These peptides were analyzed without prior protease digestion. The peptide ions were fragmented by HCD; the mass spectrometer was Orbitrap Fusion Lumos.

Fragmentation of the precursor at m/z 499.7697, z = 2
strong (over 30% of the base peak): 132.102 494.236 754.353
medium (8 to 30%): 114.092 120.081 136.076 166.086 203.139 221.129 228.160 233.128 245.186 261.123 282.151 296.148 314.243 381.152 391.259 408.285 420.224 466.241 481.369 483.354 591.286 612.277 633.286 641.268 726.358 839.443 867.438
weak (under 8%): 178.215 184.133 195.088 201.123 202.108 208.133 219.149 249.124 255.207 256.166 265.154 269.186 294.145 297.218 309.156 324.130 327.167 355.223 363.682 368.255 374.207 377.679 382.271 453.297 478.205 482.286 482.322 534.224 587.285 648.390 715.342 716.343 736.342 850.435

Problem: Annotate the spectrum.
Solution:
754.353,b(7)
494.236,b(5)
132.102,y(1)
245.186,y(2)
136.076,immonium Y
466.241,a(5)
726.358,a(7)
867.438,b(8)
381.152,b(4)
296.148,b(6)^2
591.286,b(6)
114.092,y(1)-H2O
839.443,a(8)
261.123,PY internal
233.128,PY-CO internal
736.342,b(7)-H2O
195.088,b(2)
374.207,IPY internal
377.679,b(7)^2
324.130,b(3)

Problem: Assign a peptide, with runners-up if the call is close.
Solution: GHEGIPYLI
Chance of being right: 99%

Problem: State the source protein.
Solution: 17-beta-hydroxysteroid dehydrogenase 13 (HSD17B13, Q7Z5P4), residues 175 to 183.

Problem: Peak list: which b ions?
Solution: b2, b3, b4, b5, b6, b7 and b8.